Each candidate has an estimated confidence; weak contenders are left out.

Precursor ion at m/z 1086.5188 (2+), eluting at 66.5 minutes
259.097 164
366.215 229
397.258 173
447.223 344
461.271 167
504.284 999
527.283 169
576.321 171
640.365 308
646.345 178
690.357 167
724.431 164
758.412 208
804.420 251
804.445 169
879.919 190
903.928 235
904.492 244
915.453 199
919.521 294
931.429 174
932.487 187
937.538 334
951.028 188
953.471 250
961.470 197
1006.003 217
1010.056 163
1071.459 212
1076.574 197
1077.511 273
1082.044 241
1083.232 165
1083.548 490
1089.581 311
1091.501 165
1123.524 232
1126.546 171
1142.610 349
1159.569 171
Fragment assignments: 397.258 is y3+, 724.431 is y6+, 1142.610 is y10+, 961.470 is y16++, 527.283 is y9-H2O++, 1077.511 is precursor-H2O++
Call: SYLYC[+57.0215]EDVAEAFEVVLHK
Conf.: low, 60%

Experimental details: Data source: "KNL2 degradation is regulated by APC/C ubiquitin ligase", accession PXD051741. The sample was taken from Arabidopsis thaliana. The study asks how the kinetochore protein KNL2 is degraded in Arabidopsis and tests the role of the APC/C ubiquitin ligase. Tagged KNL2 was affinity-purified from Arabidopsis suspension cells, and the co-purified proteins were identified by gel-based LC-MS/MS to find interaction partners, including ubiquitin-pathway proteins. The enzyme used for digestion was trypsin. MS/MS acquired on maXis.